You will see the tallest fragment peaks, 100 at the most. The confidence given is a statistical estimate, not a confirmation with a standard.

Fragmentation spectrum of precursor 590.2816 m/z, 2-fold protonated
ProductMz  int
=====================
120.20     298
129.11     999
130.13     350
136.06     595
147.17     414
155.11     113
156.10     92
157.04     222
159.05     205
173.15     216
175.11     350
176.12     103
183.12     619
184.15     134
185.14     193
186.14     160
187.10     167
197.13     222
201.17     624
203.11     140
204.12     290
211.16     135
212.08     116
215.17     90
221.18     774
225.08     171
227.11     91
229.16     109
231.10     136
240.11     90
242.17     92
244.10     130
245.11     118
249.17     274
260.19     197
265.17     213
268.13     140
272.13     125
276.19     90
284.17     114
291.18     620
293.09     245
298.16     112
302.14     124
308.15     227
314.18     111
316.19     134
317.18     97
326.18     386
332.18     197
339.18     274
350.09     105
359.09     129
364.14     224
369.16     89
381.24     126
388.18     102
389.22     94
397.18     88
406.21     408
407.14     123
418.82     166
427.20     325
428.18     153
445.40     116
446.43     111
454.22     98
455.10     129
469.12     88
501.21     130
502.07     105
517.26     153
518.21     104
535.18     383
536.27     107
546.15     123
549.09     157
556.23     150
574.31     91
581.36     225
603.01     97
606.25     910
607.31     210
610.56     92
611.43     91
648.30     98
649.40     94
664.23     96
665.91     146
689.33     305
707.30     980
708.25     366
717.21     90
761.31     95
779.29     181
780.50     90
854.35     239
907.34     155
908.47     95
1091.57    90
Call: (-17.03)-QLTFTAEDSGK - very high
Modified residues: cyclisation to pyroglutamate on the N-terminus
Precursor error: +2.6 ppm
Bond coverage: 9 of 10
From protein: Translin-associated protein X (Tsnax, Q9QZE7)
Measured neutral mass: 1178.549 Da
Annotation: 129.11 y(1)-H2O | 707.30 y(7) | 606.25 y(6) | 291.18 y(3) | 147.17 y(1) | 406.21 y(4) | 326.18 b(3) | 535.18 y(5) | 708.25 y(7) isotope | 120.20 immonium F | 204.12 y(2) | 854.35 y(8) | 308.15 b(3)-H2O | 581.36 precursor-H2O(2+) | 197.13 a(2) | 607.31 y(6) isotope | 225.08 b(2) | 187.10 y(2)-NH3 | 556.23 b(5)-H2O | 268.13 y(5)(2+) | 407.14 y(4) isotope | 298.16 a(3) | 536.27 y(5) isotope | 388.18 y(4)-H2O | 574.31 b(5)

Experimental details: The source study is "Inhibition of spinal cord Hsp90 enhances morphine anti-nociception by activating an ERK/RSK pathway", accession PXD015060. The sample is from Mus musculus. Sample conditions: material: spinal cord lysate; extract: SDS-PAGE gel slice, in-gel trypsin digest. Instrument | Orbitrap Fusion Lumos. Fragment tolerance: 0.5 m/z.